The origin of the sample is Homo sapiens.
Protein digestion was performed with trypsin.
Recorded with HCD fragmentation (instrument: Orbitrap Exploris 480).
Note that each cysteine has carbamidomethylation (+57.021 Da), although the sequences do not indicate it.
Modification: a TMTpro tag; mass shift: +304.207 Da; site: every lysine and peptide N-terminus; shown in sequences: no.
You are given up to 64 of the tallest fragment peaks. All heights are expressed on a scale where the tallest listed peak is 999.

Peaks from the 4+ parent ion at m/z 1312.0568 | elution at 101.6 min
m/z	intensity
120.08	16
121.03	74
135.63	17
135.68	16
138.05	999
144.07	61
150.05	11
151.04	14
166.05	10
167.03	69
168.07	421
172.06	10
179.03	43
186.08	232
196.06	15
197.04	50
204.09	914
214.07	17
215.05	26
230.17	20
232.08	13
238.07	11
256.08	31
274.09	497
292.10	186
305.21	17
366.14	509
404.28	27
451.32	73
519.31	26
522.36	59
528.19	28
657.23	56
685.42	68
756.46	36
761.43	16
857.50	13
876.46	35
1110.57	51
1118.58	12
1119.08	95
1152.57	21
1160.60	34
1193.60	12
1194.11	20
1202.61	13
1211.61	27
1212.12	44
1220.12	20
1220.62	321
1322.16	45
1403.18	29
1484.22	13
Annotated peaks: 451.32 [y1 +K], 522.36 [y2 +A], 685.42 [y3 +Y], 756.46 [y4 +A], 857.50 [y5 +T], 404.28 [b1 +V], 519.31 [b2 +D], 761.43 [b4 +LE], 876.46 [b5 +D], 1152.57 [b7 +FE], 138.05 [HexNAc fragment oxonium], 144.07 [HexNAc fragment oxonium], 168.07 [HexNAc-2H2O oxonium], 186.08 [HexNAc-H2O oxonium], 204.09 [HexNAc oxonium], 274.09 [NeuAc-H2O oxonium], 292.10 [NeuAc oxonium], 366.14 [HexHexNAc oxonium], 528.19 [Hex2HexNAc oxonium], 657.23 [HexHexNAcNeuAc oxonium], 1119.08 [Y0++], 1220.62 [Y1++], 1322.16 [Y2++], 1403.18 [Y3++], 1484.22 [Y4++], 120.08 [F immonium], 305.21 [cleaved tag]
Interpretation: VDLEDFENNTAYAK with an N-glycan of about 3008 Da, composition not settled, 0.90
Neutral mass: 5244.198 Da